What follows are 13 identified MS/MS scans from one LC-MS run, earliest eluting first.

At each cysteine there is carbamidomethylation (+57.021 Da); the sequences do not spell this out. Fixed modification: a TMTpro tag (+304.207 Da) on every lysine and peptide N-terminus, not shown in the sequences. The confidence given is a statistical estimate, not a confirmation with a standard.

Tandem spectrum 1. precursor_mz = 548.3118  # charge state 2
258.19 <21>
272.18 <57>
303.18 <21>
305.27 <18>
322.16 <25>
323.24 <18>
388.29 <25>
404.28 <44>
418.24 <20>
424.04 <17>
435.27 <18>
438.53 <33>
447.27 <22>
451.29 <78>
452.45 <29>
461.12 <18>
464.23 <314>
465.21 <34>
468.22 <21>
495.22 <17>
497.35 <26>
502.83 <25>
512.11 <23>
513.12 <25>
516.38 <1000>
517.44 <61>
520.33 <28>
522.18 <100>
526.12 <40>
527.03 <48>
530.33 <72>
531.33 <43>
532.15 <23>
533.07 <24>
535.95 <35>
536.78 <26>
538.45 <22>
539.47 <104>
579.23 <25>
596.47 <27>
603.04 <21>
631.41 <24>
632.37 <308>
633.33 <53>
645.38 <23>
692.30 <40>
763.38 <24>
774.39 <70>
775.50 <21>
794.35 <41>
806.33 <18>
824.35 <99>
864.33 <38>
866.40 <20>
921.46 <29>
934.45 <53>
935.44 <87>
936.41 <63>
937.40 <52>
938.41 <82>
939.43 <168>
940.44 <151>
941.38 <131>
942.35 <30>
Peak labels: {"404.28": "b1", "447.27": "y4-NH3", "464.23": "y4", "465.21": "y4 iso1", "539.47": "parent-H2O²⁺", "579.23": "y5", "632.37": "b3", "633.33": "b3 iso1", "692.30": "y6", "763.38": "b4", "864.33": "b5", "921.46": "b6"}
Peptide: VIDMTGR
Confidence in the match: 98%
PTMs: only the fixed ones
Cleavages seen: 6 of 6
Protein match: Tuftelin-interacting protein 11 (TFIP11, Q9UBB9)

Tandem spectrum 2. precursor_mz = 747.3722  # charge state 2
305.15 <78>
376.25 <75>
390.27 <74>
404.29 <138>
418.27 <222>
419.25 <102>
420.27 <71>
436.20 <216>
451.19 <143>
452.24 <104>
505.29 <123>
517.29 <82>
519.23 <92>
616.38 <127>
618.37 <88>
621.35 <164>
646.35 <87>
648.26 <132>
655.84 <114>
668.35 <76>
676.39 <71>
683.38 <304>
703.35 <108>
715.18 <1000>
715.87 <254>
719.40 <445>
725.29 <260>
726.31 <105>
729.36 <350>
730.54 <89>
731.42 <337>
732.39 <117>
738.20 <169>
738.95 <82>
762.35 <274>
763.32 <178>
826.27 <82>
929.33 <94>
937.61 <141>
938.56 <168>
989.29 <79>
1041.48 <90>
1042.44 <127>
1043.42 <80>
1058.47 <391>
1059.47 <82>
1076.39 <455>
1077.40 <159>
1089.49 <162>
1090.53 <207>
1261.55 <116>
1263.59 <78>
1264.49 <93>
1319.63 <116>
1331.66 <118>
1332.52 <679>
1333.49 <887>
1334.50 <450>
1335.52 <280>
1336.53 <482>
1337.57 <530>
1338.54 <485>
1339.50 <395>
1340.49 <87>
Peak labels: {"305.15": "y2-NH3", "390.27": "a1", "418.27": "b1", "436.20": "y4", "505.29": "b2", "668.35": "b3", "725.29": "y6", "726.31": "y6 iso1", "738.20": "parent-H2O²⁺", "826.27": "y7", "929.33": "b5", "989.29": "y8", "1058.47": "b6", "1059.47": "b6 iso1", "1076.39": "y9", "1077.40": "y9 iso1", "1319.63": "b9"}
Peptide: LSYTCEGGFR
Confidence in the match: 99%
PTMs: only the fixed ones
Cleavages seen: 7 of 9
Protein match: Complement factor H (CFH, P08603)

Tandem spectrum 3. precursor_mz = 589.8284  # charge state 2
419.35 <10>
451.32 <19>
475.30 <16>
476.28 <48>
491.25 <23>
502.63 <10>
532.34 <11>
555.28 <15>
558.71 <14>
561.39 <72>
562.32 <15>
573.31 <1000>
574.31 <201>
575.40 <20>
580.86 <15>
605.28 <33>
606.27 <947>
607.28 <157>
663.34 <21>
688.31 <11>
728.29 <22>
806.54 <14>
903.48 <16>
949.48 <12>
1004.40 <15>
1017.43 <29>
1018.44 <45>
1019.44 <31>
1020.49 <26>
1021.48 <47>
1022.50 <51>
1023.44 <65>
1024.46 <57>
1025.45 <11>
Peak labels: {"476.28": "y4", "491.25": "b1", "573.31": "y5", "574.31": "y5 iso1", "606.27": "b2", "607.28": "b2 iso1", "903.48": "b5"}
Peptide: WDPSLTR
Confidence in the match: 98%
PTMs: only the fixed ones
Cleavages seen: 4 of 6
Protein match: Mannosyl-oligosaccharide glucosidase (MOGS, Q13724)

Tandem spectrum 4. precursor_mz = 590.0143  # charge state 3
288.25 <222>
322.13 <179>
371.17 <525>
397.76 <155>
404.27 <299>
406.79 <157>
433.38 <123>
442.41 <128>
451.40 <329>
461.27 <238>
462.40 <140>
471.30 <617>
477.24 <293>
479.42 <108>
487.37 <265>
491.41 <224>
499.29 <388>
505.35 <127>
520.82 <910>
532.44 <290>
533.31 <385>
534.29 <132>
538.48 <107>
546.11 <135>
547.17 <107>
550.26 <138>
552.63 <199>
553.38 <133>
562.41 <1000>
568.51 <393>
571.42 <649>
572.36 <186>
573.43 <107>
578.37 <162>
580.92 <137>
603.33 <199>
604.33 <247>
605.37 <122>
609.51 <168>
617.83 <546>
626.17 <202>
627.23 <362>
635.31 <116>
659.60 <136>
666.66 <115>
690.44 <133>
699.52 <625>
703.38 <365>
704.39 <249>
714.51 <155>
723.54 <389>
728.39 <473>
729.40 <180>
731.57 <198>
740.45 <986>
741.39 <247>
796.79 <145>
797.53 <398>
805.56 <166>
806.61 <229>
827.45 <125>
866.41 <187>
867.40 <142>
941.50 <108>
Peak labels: {"371.17": "y3", "404.27": "b1", "471.30": "b6²⁺", "499.29": "y4", "520.82": "b7²⁺", "562.41": "b8-H2O²⁺", "571.42": "b8²⁺", "627.23": "y5", "635.31": "b9²⁺", "699.52": "b10²⁺ or b4", "728.39": "y6", "729.40": "y6 iso1", "797.53": "b12²⁺", "827.45": "y7", "941.50": "b6"}
Peptide: VPPTLEVTQQPVR
Confidence in the match: 90%
PTMs: only the fixed ones
Cleavages seen: 7 of 12

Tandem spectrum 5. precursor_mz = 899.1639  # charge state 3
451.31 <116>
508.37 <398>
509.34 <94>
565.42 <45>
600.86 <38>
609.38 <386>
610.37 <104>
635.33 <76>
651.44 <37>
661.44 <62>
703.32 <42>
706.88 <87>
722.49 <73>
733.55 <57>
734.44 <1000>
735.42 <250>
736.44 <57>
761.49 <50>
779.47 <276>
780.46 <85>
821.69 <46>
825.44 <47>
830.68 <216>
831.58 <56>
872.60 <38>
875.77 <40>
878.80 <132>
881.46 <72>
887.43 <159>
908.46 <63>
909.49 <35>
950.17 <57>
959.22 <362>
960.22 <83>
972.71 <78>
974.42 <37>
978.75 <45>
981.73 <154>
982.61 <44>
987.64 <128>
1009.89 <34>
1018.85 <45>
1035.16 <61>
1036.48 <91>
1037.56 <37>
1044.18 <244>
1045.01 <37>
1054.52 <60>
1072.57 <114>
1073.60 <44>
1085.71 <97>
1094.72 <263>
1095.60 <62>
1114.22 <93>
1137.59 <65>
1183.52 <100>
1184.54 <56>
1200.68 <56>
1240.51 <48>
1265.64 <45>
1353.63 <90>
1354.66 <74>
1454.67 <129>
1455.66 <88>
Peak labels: {"451.31": "y1", "508.37": "y2", "509.34": "y2 iso1", "600.86": "b11²⁺", "609.38": "y3", "610.37": "y3 iso1", "635.33": "b4", "651.44": "b12²⁺", "706.88": "b13-H2O²⁺", "722.49": "y4", "734.44": "b5", "735.42": "b5 iso1", "761.49": "y5-H2O", "779.47": "y5", "780.46": "y5 iso1", "830.68": "b15²⁺", "908.46": "y6", "909.49": "y6 iso1", "959.22": "b17²⁺", "981.73": "y17²⁺", "987.64": "b18²⁺", "1035.16": "b19-H2O²⁺", "1036.48": "y7", "1037.56": "y7 iso1", "1044.18": "b19²⁺", "1054.52": "b9-H2O", "1072.57": "b9", "1073.60": "b9 iso1", "1085.71": "b20-H2O²⁺", "1094.72": "b20²⁺", "1114.22": "b21-H2O²⁺", "1137.59": "y8", "1200.68": "b11", "1265.64": "y9"}
Peptide: SATAVPAGLGATEQTQEGLTGK
Confidence in the match: 99%
PTMs: only the fixed ones
Cleavages seen: 14 of 21
Protein match: Protein bassoon (BSN, Q9UPA5)

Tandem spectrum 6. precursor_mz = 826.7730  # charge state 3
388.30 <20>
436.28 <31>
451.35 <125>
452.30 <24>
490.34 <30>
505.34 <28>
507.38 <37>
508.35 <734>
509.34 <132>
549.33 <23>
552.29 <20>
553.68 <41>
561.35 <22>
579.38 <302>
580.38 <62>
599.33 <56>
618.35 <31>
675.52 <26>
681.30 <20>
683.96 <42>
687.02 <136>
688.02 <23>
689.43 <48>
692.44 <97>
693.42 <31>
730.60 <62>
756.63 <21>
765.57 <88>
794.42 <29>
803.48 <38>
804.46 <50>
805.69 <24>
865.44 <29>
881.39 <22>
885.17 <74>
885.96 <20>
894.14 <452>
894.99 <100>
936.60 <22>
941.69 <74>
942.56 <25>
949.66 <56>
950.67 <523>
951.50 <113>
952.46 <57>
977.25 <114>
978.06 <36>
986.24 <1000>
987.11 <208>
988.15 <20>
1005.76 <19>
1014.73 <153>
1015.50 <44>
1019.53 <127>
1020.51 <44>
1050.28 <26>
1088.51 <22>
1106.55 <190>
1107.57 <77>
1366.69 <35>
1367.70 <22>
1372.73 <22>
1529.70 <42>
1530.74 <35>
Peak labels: {"451.35": "y1", "452.30": "y1 iso1", "490.34": "y2-H2O", "505.34": "b2", "508.35": "y2", "509.34": "y2 iso1", "561.35": "y3-H2O", "579.38": "y3", "580.38": "y3 iso1", "618.35": "b3", "683.96": "b10²⁺", "687.02": "y9²⁺", "689.43": "b4", "692.44": "y4", "693.42": "y4 iso1", "730.60": "y10²⁺", "765.57": "b11²⁺", "794.42": "y11²⁺", "803.48": "y5-H2O", "894.14": "b13²⁺", "949.66": "y6", "950.67": "b14²⁺", "977.25": "b15-H2O²⁺", "986.24": "b15²⁺", "1014.73": "b16²⁺", "1019.53": "b7", "1020.51": "b7 iso1", "1106.55": "b8", "1107.57": "b8 iso1", "1366.69": "b10", "1367.70": "b10 iso1", "1372.73": "y9", "1529.70": "b11", "1530.74": "b11 iso1"}
Peptide: AELADSQSPYYQELAGK
Confidence in the match: 99%
PTMs: only the fixed ones
Cleavages seen: 12 of 16
Protein match: Interphotoreceptor matrix proteoglycan 1 (IMPG1, Q17R60)

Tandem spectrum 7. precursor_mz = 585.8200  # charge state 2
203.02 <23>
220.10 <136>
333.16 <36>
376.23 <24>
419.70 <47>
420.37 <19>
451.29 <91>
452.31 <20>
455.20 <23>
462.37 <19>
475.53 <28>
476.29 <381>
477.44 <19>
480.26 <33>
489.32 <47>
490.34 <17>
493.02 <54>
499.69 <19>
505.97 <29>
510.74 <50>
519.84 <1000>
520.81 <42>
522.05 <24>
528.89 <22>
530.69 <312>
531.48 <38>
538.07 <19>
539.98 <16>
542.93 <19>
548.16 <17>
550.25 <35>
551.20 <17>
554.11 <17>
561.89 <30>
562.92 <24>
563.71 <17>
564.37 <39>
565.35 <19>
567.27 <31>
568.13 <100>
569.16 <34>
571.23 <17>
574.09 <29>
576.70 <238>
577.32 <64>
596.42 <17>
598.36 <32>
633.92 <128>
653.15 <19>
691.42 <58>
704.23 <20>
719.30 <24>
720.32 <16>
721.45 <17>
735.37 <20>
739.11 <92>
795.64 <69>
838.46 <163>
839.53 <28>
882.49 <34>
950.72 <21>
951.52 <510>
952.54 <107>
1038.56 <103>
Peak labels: {"203.02": "y2-NH3", "220.10": "y2", "333.16": "y3", "376.23": "b1", "480.26": "y4", "576.70": "parent-H2O²⁺", "691.42": "b4", "838.46": "b5", "839.53": "b5 iso1", "951.52": "b6", "952.54": "b6 iso1", "1038.56": "b7"}
Peptide: ASIDFLSN
Confidence in the match: 99%
PTMs: only the fixed ones
Cleavages seen: 5 of 7
Protein match: Heat shock 70 kDa protein 12B (HSPA12B, Q96MM6)

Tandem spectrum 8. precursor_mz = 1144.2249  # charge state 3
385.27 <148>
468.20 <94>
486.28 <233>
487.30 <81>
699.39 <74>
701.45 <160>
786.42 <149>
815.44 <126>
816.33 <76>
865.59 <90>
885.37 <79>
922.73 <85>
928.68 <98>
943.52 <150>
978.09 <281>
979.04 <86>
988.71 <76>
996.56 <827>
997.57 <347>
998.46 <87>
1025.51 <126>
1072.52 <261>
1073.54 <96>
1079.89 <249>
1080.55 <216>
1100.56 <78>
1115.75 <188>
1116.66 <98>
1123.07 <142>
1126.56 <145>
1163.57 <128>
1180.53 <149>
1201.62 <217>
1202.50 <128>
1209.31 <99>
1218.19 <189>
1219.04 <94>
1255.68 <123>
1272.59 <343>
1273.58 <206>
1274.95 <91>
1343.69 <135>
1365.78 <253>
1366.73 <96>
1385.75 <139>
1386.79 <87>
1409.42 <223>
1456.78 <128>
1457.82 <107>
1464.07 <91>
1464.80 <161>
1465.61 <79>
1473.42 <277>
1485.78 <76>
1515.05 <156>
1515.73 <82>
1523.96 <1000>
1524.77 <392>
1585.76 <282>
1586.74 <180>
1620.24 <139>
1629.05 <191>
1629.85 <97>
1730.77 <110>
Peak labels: {"385.27": "y3", "486.28": "y4", "487.30": "y4 iso1", "699.39": "b3", "701.45": "y6", "786.42": "b4", "815.44": "y7", "816.33": "y7 iso1", "865.59": "b13²⁺ or b5-H2O", "943.52": "y8", "996.56": "b6", "997.57": "b6 iso1", "1072.52": "y9", "1073.54": "y9 iso1", "1115.75": "b18²⁺", "1180.53": "b8", "1201.62": "y10", "1202.50": "y10 iso1", "1218.19": "y22²⁺", "1255.68": "y11-NH3", "1272.59": "y11", "1273.58": "y11 iso1", "1274.95": "y23²⁺", "1343.69": "b9", "1365.78": "b22²⁺", "1385.75": "y12", "1386.79": "y12 iso1", "1409.42": "b23²⁺", "1456.78": "b10", "1457.82": "b10 iso1", "1473.42": "b24²⁺ or y27-H2O²⁺", "1523.96": "b25²⁺", "1585.76": "b11", "1586.74": "b11 iso1", "1629.05": "b27²⁺"}
Peptide: YACSPLPSYLEGSGCVIAEEQNSQTPLR
Confidence in the match: 99%
PTMs: only the fixed ones
Cleavages seen: 19 of 27
Protein match: Nuclear pore complex protein Nup98-Nup96 (NUP98, P52948)

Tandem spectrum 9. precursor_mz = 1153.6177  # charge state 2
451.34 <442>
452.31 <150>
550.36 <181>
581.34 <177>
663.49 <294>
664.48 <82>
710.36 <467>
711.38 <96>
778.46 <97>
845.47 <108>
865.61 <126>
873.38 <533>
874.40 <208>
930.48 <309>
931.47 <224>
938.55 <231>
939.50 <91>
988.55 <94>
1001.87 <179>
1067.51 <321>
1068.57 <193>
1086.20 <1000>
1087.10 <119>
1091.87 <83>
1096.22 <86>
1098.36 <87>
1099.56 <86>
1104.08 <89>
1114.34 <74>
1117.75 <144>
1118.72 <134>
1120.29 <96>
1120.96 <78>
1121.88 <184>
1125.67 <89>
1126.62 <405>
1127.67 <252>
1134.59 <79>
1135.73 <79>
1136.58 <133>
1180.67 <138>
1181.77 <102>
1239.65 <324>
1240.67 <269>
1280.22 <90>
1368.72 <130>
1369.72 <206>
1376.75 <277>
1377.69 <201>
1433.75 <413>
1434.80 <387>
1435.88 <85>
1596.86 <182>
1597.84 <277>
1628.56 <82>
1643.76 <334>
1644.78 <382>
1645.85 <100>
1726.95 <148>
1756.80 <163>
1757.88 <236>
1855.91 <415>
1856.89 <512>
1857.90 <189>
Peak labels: {"451.34": "y1", "452.31": "b1", "550.36": "y2", "581.34": "b2", "663.49": "y3", "664.48": "y3 iso1", "710.36": "b3", "711.38": "b3 iso1", "778.46": "y4", "845.47": "a4", "873.38": "b4", "874.40": "b4 iso1", "930.48": "b5", "931.47": "b5 iso1", "938.55": "y5", "939.50": "y5 iso1", "1067.51": "y6", "1068.57": "y6 iso1", "1126.62": "b7", "1127.67": "b7 iso1", "1180.67": "y7", "1181.77": "y7 iso1", "1239.65": "b8", "1240.67": "b8 iso1", "1368.72": "b9", "1376.75": "y9", "1377.69": "y9 iso1", "1433.75": "y10", "1434.80": "y10 iso1", "1596.86": "y11", "1643.76": "b11", "1644.78": "b11 iso1", "1756.80": "b12", "1855.91": "b13", "1856.89": "b13 iso1"}
Peptide: FEEYGPVIECDIVK
Confidence in the match: 99%
PTMs: only the fixed ones
Cleavages seen: 12 of 13

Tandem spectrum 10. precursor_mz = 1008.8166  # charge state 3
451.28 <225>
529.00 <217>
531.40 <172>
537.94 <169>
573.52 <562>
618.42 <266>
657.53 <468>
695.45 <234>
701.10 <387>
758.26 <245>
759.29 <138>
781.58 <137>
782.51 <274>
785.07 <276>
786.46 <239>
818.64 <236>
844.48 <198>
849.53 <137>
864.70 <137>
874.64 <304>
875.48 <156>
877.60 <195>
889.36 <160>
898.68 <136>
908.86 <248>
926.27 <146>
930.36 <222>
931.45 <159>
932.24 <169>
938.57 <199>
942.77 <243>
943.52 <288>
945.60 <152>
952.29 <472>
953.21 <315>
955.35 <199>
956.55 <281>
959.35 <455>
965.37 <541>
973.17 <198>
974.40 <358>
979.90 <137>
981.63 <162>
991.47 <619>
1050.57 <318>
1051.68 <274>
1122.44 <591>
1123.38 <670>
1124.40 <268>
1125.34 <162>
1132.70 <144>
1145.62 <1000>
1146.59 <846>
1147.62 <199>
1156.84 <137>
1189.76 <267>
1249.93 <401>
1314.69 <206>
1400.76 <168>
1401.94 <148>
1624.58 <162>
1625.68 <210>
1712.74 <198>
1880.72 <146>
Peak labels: {"531.40": "b2", "537.94": "b9²⁺", "573.52": "b10²⁺", "618.42": "b3", "657.53": "b12²⁺", "701.10": "b13²⁺", "785.07": "b15²⁺", "786.46": "b5", "908.86": "b17²⁺", "930.36": "b7", "931.45": "b7 iso1", "952.29": "b18²⁺", "991.47": "b19-H2O²⁺", "1122.44": "y10", "1145.62": "b10", "1146.59": "b10 iso1", "1400.76": "b13", "1401.94": "b13 iso1", "1624.58": "y15"}
Peptide: LLSPAGSSGAPASPACSSPPSSEFMDVN
Confidence in the match: 90%
PTMs: only the fixed ones
Cleavages seen: 11 of 27
Protein match: Ubiquitin carboxyl-terminal hydrolase 11 (USP11, P51784)

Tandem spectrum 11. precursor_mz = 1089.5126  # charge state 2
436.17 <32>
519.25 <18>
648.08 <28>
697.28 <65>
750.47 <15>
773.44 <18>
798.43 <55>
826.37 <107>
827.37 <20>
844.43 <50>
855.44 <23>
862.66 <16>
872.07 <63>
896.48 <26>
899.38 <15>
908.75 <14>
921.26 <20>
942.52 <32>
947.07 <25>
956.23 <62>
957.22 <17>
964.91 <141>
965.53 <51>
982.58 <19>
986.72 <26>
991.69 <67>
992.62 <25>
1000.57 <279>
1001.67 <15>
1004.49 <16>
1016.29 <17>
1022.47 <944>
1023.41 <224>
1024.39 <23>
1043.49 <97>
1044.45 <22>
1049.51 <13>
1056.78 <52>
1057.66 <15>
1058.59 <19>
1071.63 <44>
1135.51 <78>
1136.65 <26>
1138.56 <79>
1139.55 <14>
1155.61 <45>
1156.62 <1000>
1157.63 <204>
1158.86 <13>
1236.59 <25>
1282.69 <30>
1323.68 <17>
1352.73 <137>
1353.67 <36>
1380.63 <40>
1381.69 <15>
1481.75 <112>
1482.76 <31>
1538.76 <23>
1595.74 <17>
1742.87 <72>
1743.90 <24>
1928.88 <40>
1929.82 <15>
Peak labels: {"436.17": "y3", "798.43": "b5", "826.37": "y7", "855.44": "b6", "942.52": "b7", "1004.49": "y9-H2O", "1022.47": "y9", "1023.41": "y9 iso1", "1043.49": "b8", "1044.45": "b8 iso1", "1135.51": "y10", "1136.65": "y10 iso1", "1138.56": "b9-H2O", "1156.62": "b9", "1157.63": "b9 iso1", "1236.59": "y11", "1352.73": "b11", "1353.67": "b11 iso1", "1380.63": "y13", "1381.69": "y13 iso1", "1481.75": "b12 or y14", "1538.76": "b13", "1742.87": "b15", "1743.90": "b15 iso1", "1928.88": "b16", "1929.82": "b16 iso1"}
Peptide: SGM(+15.99)TTGSTLPVEGGFWAC
Confidence in the match: 99%
PTMs: oxidation on M3
Cleavages seen: 9 of 17
Protein match: L-xylulose reductase (DCXR, Q7Z4W1)

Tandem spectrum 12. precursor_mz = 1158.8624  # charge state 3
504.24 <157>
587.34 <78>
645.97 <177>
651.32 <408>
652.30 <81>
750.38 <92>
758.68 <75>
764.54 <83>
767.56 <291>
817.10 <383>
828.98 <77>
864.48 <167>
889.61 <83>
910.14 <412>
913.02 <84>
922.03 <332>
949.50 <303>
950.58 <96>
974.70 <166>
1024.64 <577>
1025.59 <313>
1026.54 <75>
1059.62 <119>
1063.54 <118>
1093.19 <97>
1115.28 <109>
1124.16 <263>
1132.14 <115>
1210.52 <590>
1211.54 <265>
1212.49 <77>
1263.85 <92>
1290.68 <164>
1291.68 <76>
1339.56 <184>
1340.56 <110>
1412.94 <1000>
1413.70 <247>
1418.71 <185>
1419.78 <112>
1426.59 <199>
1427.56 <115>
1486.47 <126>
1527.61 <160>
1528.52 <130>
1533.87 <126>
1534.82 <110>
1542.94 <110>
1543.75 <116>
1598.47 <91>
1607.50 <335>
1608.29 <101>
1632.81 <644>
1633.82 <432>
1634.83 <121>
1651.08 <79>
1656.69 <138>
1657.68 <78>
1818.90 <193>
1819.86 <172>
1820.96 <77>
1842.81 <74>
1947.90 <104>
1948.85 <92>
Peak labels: {"504.24": "y4", "645.97": "b8²⁺", "651.32": "y5 or b2", "750.38": "y6", "764.54": "y13²⁺", "767.56": "b10²⁺", "817.10": "b11²⁺", "828.98": "y14²⁺", "864.48": "y7", "910.14": "b12²⁺", "913.02": "y15-H2O²⁺", "922.03": "y15²⁺", "949.50": "b5", "950.58": "b5 iso1", "974.70": "b13²⁺", "1024.64": "y8", "1025.59": "y8 iso1", "1059.62": "b15-H2O²⁺", "1063.54": "b6", "1093.19": "y18²⁺", "1124.16": "b16-H2O²⁺", "1210.52": "y10", "1211.54": "y10 iso1", "1263.85": "y21²⁺", "1290.68": "b8", "1291.68": "b8 iso1", "1339.56": "y11", "1340.56": "y11 iso1", "1412.94": "y24²⁺ or b21²⁺", "1418.71": "b9", "1419.78": "b9 iso1", "1426.59": "y12", "1427.56": "y12 iso1", "1486.47": "b22²⁺", "1527.61": "y13", "1528.52": "y13 iso1", "1533.87": "b23-H2O²⁺ or b10", "1542.94": "b23²⁺", "1598.47": "b24-H2O²⁺", "1607.50": "b24²⁺", "1632.81": "b11", "1633.82": "b11 iso1", "1651.08": "b25²⁺", "1656.69": "y14", "1657.68": "y14 iso1", "1818.90": "b12", "1819.86": "b12 iso1", "1842.81": "y15", "1947.90": "b13", "1948.85": "b13 iso1"}
Peptide: WCQGINNLQDVWETSEGECNVM(+15.99)LESR
Confidence in the match: 99%
PTMs: oxidation on M22
Cleavages seen: 18 of 25
Protein match: Pre-mRNA-processing-splicing factor 8 (PRPF8, Q6P2Q9)

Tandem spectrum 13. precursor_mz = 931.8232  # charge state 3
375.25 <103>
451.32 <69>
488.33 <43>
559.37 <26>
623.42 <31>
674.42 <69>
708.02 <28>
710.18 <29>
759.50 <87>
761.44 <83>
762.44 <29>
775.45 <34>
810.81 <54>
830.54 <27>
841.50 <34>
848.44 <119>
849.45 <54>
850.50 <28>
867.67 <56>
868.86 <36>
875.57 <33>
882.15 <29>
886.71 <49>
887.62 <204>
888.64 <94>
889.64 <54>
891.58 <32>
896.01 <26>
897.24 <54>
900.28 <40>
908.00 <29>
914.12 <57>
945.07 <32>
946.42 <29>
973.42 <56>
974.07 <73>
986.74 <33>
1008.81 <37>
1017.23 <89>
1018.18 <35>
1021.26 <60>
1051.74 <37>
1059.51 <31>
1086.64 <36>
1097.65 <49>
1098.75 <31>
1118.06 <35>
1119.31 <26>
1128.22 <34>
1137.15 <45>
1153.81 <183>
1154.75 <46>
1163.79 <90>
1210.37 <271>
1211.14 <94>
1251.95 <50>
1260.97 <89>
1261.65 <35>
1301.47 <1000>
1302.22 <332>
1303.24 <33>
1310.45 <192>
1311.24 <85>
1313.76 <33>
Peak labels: {"375.25": "y3", "488.33": "y4", "559.37": "y5", "674.42": "y6", "759.50": "b4", "761.44": "y7", "762.44": "y7 iso1", "830.54": "y8-H2O", "848.44": "y8", "849.45": "y8 iso1", "887.62": "b5", "888.64": "b5 iso1", "1017.23": "b15²⁺", "1097.65": "b7", "1098.75": "b7 iso1", "1118.06": "b17²⁺", "1153.81": "b18²⁺", "1210.37": "b19²⁺", "1260.97": "b20²⁺", "1301.47": "b21-H2O²⁺", "1310.45": "b21²⁺", "1313.76": "b9"}
Peptide: LDIIQPLSETCEEISSDALTVR
Confidence in the match: 90%
PTMs: only the fixed ones
Cleavages seen: 12 of 21
Protein match: Vacuolar protein sorting-associated protein 41 homolog (VPS41, P49754)

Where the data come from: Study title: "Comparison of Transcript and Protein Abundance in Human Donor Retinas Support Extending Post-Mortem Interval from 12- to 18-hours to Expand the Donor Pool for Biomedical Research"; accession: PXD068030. organism=Homo sapiens. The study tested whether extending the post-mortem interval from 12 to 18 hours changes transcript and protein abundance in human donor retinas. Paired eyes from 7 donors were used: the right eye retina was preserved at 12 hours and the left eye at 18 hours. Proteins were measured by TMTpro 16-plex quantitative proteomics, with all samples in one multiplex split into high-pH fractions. Experimental condition: material: retina (macular punch inferior to fovea); mixed in multiplex: post-mortem interval 12 h and 18 h, 7 donors; fraction: high pH fraction 23% acetonitrile. Protease used: trypsin. Setup: Orbitrap Eclipse, CID. Fragment tolerance: 0.5 m/z.